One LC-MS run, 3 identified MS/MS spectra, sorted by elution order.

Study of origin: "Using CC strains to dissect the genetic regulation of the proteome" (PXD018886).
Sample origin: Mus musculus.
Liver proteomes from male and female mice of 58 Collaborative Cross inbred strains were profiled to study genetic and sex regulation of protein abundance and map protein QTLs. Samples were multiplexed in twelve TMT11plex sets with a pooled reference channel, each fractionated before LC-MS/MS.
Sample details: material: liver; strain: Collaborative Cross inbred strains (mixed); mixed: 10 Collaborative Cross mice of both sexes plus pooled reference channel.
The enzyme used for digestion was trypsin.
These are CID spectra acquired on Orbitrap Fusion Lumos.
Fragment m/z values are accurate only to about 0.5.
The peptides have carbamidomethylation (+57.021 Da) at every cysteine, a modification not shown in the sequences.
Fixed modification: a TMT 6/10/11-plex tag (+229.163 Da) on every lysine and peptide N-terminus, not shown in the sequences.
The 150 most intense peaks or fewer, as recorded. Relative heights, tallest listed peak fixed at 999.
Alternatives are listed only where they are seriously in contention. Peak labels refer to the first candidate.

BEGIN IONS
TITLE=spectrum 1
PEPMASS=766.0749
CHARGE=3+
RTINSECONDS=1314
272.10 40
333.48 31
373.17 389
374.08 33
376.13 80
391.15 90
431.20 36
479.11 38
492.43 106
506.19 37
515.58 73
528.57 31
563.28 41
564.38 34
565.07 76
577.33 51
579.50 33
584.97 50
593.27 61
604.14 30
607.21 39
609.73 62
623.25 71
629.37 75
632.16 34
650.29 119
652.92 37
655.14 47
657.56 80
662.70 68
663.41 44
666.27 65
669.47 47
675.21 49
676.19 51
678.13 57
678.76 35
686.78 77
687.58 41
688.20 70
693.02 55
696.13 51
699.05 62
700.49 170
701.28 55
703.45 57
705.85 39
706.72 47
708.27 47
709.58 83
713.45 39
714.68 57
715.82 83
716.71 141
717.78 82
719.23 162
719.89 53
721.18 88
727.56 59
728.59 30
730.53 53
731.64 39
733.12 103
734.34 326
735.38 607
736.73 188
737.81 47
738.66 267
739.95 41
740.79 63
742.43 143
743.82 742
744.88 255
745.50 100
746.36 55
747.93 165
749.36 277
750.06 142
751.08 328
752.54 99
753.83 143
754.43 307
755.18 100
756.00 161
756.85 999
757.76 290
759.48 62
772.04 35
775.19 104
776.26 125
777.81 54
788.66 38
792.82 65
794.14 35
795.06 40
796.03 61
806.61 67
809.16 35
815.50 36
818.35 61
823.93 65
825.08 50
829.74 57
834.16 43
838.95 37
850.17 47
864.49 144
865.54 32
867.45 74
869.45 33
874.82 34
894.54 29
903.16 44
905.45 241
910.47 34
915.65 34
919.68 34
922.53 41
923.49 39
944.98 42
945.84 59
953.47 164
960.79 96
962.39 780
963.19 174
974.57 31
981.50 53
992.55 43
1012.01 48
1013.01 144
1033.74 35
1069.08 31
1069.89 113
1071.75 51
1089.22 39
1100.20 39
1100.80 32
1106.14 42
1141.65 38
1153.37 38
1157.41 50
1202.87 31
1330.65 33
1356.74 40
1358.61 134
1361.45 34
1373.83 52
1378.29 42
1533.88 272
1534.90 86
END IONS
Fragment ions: y2 (272.10); y3 (373.17); y3+i (374.08); b3 (563.28); b4 (650.29); b12^2 (716.71); y7-18 (745.50); y15^2 (775.19); b6 (818.35); y8 (864.49); y8+i (865.54); b7 (905.45); b17-18^2 (953.47); y19^2 (960.79); b17^2 (962.39); y9 (992.55); b18^2 (1013.01); b13 (1533.88); b13+i (1534.90)
ID: FSVSPASPSSQQTPPPVTPR
Confidence: 90%
Next best: none
Modified residues: only the fixed ones
Protein match: Dedicator of cytokinesis protein 1 (Dock1, Q8BUR4)
Species: Mus musculus

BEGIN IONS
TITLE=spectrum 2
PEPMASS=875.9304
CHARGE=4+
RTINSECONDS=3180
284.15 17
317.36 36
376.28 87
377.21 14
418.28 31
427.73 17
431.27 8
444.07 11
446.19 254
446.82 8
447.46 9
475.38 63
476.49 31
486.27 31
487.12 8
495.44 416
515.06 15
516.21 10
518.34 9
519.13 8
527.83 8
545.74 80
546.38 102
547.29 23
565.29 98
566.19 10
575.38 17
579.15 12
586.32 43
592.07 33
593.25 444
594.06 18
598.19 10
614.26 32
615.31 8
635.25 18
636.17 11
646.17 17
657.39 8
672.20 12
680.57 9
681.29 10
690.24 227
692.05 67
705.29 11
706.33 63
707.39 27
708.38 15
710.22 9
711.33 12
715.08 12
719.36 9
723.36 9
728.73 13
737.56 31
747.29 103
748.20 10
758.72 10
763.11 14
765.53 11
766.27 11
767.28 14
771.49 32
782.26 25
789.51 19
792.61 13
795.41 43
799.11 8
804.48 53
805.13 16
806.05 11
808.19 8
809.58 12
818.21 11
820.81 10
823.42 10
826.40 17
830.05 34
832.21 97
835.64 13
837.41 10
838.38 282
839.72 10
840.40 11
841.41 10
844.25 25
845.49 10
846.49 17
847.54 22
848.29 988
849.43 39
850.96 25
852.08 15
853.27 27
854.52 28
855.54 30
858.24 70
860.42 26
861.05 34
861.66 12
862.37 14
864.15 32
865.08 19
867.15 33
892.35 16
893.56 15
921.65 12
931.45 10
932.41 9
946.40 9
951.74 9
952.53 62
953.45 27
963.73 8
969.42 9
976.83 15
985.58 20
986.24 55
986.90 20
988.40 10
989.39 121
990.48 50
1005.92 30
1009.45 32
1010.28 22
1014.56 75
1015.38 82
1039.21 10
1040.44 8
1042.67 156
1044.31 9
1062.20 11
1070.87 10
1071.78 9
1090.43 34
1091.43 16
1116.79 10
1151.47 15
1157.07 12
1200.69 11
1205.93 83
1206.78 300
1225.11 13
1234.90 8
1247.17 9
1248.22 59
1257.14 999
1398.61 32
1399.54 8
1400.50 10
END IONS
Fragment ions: y1 (376.28); y1+i (377.21); y2 (475.38); y7^2 (495.44); y8^2 (545.74); y3 (546.38); y3+i (547.29); b4 (586.32); y4 (706.33); y4+i (707.39); b8 (952.53); b8+i (953.45); y7 (989.39); y7+i (990.48); y17^2 (1014.56); y27^3 (1015.38); b21^2 (1205.93)
ID: EVGAPVAVTM[Oxidation]CIGPEGDMHDVTPGECAVK
Confidence: 99%
Next best: none
Modified residues: oxidation on M10
Protein match: S-methylmethionine--homocysteine S-methyltransferase BHMT2 (Bhmt2, Q91WS4)
Species: Mus musculus

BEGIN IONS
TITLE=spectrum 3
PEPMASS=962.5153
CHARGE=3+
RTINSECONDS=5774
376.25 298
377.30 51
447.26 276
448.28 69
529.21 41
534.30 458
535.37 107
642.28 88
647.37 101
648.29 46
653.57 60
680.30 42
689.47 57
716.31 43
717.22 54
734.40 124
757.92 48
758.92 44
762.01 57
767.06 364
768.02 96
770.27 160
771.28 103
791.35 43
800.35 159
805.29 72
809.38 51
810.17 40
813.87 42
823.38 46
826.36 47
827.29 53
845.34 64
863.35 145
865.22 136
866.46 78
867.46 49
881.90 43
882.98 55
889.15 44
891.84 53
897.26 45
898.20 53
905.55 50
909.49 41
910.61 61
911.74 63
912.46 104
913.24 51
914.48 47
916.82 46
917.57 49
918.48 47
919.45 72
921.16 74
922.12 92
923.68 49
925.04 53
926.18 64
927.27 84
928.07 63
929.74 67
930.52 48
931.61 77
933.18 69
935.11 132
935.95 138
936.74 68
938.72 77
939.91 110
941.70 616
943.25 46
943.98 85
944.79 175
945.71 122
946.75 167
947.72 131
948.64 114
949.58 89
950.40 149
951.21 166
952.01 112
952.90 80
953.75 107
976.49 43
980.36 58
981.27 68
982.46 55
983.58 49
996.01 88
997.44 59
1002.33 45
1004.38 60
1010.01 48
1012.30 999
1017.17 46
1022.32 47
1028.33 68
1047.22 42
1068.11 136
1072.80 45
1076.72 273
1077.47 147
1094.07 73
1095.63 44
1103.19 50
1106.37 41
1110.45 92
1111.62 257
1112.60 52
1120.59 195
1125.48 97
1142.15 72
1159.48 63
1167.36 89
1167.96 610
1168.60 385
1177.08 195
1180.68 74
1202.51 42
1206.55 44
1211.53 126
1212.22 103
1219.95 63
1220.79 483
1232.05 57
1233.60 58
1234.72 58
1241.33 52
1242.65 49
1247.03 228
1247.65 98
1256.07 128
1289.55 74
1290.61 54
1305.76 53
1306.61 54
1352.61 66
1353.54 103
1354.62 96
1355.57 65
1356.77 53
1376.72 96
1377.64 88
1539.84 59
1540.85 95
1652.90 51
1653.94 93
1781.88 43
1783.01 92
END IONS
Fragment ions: y1 (376.25); y1+i (377.30); y2 (447.26); y2+i (448.28); b3 (529.21); y3 (534.30); y3+i (535.37); b4 (642.28); y4 (647.37); y4+i (648.29); y5 (734.40); b12^2 or b5 (770.27); y6 or y13-18^2 (863.35); y7 (976.49); b16^2 (1012.30); b17^2 (1076.72); b9-17 (1125.48); b19^2 (1177.08); y9 (1233.60); b21^2 (1256.07); b10 (1305.76); b10+i (1306.61); b11 (1376.72); b11+i (1377.64); b12 (1539.84); b13 (1652.90); b14 (1781.88)
ID: VEAIQSGNNYAYLEQLESLSAK
Confidence: 90%
Next best: none
Modified residues: only the fixed ones
Protein match: Lysine-specific demethylase 5A (Kdm5a, Q3UXZ9)
Species: Mus musculus